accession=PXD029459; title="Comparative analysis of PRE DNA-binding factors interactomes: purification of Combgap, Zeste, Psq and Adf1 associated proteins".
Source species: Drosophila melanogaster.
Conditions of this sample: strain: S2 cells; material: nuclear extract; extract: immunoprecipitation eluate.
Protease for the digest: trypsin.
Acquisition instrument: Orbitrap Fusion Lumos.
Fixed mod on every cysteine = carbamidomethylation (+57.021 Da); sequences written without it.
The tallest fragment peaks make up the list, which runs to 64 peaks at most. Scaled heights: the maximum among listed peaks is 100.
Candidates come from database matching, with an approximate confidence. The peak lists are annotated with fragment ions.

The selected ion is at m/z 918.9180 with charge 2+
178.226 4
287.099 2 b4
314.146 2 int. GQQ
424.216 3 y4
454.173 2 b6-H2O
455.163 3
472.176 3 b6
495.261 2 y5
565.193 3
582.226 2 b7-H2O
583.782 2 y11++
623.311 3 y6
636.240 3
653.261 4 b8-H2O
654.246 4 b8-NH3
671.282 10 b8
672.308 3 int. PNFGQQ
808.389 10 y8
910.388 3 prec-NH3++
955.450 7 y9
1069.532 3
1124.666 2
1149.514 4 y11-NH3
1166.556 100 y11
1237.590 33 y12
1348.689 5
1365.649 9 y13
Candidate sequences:
- GGGDGQQAPNFGQQAGGYK - 99%
Calculated mass: 1835.8187 Da; Mass error: +1.5 ppm; Matched intensity: 90%; Bonds covered: 9 of 18; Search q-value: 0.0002; From protein: Heat shock protein 68 (Hsp68, O97125); Species: Drosophila melanogaster